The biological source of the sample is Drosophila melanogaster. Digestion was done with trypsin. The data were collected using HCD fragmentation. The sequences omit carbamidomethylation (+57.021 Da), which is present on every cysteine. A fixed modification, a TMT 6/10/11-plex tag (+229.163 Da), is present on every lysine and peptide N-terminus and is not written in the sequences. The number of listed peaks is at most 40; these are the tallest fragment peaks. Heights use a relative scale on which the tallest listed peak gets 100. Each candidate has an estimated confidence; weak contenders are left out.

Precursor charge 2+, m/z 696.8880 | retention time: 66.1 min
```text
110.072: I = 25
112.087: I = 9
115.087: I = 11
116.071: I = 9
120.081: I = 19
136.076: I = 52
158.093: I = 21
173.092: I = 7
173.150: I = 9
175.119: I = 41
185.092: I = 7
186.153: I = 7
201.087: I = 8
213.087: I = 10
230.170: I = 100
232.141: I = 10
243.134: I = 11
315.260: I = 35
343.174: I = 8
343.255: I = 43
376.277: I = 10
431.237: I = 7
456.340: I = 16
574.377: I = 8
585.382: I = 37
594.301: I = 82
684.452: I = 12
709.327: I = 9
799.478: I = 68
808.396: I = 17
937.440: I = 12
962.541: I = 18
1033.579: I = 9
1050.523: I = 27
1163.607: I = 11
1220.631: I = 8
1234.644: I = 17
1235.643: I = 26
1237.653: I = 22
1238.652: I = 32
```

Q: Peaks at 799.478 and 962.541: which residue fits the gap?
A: For a gap of 163.063, the match is tyrosine (Y), with residue mass 163.063.

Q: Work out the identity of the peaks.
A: 175.12 = y1+ +R | 232.14 = y2+ +G | 431.24 = y4+ +AQ | 594.30 = y5+ +Y | 709.33 = y6+ +D | 808.40 = y7+ +V | 937.44 = y8+ +E | 1050.52 = y9+ +L | 343.26 = b1+ +I | 456.34 = b2+ +L | 585.38 = b3+ +E | 684.45 = b4+ +V | 799.48 = b5+ +D | 962.54 = b6+ +Y | 1033.58 = b7+ +A | 158.09 = y1-NH3+ | 343.17 = y3-NH3+ | 315.26 = a1+ | 243.13 = int LE | 112.09 = imm R-NH3 | 136.08 = imm Y | 230.17 = cleaved tag

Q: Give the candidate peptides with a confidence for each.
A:
1. ILEVDYAQGR (confident, 99%)

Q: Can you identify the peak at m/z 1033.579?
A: Ion: b7+. m/z: 1033.579. Corresponds to the first 7 residues (ILEVDYA), charge 1+.

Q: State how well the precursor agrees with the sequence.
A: The mass error is +0.2 ppm, as the calculated m/z is 696.8879.

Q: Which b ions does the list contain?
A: b1, b2, b3, b4, b5, b6 and b7.